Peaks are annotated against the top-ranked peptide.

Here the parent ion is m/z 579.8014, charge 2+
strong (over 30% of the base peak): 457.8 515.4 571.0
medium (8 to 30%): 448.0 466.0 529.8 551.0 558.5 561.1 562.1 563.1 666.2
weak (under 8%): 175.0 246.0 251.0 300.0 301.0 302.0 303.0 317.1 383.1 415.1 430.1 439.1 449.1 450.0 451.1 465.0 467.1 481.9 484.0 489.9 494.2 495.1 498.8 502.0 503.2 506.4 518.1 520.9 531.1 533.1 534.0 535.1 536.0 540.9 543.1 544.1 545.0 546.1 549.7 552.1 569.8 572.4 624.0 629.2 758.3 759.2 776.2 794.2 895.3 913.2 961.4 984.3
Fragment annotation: 175.0 y_1+ +R, 246.0 y_2+ +A, 317.1 y_3+ +A, 430.1 y_4+ +L, 558.5 y_5+ +Q, 629.2 y_6+ +A, 758.3 y_7+ +E, 457.8 y_8++ +R, 515.4 y_9++ +D, 529.8 b_4+, 913.2 b_8+, 984.3 b_9+ +A, 383.1 b_3-H2O+, 895.3 b_8-H2O+, 571.0 p-H2O++
First choice: EDREAQLAAR
Match confidence: very strong
Modifications: none
Molecular formula: C46H79N17O18
Calculated mass: 1157.5789 Da
Mass error: +8.1 ppm
Share of listed intensity explained: 49%
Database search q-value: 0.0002
Protein match: Arginine--tRNA ligase (argS, Q8XCH2)
Position in protein: 490-499
Protein's organism: Escherichia coli
Neutral mass: 1157.588 Da
Order not shown by the fragments: none

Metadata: The biological source of the sample is Escherichia coli. Experimental condition: material: cells. Peptides were produced with trypsin as the protease. The fragmentation method was CID, and the measurements were made on LTQ Orbitrap Elite. Fragments were measured at unit resolution, so match them within 0.5 m/z.